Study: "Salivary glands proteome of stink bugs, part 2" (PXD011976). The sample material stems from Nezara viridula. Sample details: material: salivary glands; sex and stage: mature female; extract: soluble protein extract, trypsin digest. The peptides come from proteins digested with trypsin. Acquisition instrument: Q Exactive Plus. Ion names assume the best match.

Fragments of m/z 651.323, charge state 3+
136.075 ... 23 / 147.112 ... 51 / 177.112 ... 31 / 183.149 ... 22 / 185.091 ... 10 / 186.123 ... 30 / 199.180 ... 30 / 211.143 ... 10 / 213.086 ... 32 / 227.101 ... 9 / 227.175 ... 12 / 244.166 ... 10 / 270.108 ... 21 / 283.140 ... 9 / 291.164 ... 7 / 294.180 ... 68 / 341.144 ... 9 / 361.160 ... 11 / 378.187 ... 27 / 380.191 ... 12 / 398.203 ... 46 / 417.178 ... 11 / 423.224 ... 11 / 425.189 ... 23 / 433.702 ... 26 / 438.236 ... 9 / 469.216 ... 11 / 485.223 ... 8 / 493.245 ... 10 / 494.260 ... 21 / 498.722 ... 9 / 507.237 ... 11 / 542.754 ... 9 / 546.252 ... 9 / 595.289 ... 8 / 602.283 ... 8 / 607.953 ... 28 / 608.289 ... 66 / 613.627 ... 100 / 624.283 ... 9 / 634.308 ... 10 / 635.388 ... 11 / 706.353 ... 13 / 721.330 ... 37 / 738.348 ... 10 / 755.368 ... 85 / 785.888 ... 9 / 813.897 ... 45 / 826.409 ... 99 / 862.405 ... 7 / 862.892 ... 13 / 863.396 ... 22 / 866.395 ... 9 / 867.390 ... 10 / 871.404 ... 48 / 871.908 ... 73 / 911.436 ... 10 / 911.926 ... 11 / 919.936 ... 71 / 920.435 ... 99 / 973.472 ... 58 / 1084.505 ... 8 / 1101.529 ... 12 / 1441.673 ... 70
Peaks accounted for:
y1 +K	147.112
y2 +F	294.180
y3 +E	423.224
y4 +A	494.260
y6 +FN	755.368
y6^2+	378.187
y7 +A	826.409
y8 +F	973.472
y9 +Q	1101.529
y10^2+ +N	608.289
y12 +PE	1441.673
y12^2+	721.330
y14^2+ +GK	813.897
y15^2+ +D	871.404
y16^2+ +P	919.936
y16^3+	613.627
b2 +IP	211.143
y6-NH3	738.348
y9-NH3	1084.505
y9-NH3^2+	542.754
y15-H2O^2+	862.405
y15-NH3^2+	862.892
a2	183.149
int. PD-CO	185.091
int. GK	186.123
int. PD	213.086
int. PE	227.101
int. PDG	270.108
int. PEN	341.144
int. PDGK	398.203
y15-NH3^2+ isotope	863.396
y15^2+ isotope	871.908
y16^2+ isotope	920.435
Interpretation: IPDGKPENQFAFNAEFK
How sure: 0.99
PTMs: none | Molecular formula: C90H130N22O27 | Theoretical neutral mass: 1950.9476 Da | Intensity explained: 76% | Bonds covered: 13 of 16 | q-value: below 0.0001 | Taxon: Nezara viridula | Neutral mass: 1950.947 Da